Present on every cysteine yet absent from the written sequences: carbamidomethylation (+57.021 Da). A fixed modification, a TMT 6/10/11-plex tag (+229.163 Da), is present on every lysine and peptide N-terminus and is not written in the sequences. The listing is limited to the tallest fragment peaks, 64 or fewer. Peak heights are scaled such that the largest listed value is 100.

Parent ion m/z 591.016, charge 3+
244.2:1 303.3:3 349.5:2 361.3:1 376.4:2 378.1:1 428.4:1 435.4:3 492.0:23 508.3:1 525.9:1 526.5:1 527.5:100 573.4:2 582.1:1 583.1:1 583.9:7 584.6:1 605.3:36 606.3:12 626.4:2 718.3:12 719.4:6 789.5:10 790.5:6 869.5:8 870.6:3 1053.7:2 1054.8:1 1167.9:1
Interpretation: VVVVAGDLALPFGER, very strong, 99%
Mods: only the fixed ones
Intensity explained: 93%
Backbone bonds with an ion: 6 of 14
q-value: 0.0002
From protein: 5'-3' exoribonuclease 1 (PAPYR_3247, A0ABQ8UN46)
Neutral mass: 1770.026 Da
Residues the ladder does not order: V1-V4, A5-D7, F12-R15
Peak labels:
244.2 1 ?
303.3 3 y5++
349.5 2 ?
361.3 1 ?
376.4 2 ?
378.1 1 ?
428.4 1 ?
435.4 3 b7++
492.0 23 b8++
508.3 1 y4
525.9 1 ?
526.5 1 ?
527.5 100 b9++
573.4 2 ?
582.1 1 ?
583.1 1 ?
583.9 7 b10++
584.6 1 ?
605.3 36 y5
606.3 12 y5 M+1
626.4 2 b4
718.3 12 y6
719.4 6 y6 M+1
789.5 10 y7
790.5 6 y7 M+1
869.5 8 b7
870.6 3 b7 M+1
1053.7 2 b9
1054.8 1 b9 M+1
1167.9 1 ?

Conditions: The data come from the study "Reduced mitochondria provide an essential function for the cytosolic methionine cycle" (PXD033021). The material is from Paratrimastix pyriformis. Proteolysis: trypsin. MS2 spectra: CID, acquired on Orbitrap Fusion. MS2 resolution: low (0.5 m/z tolerance).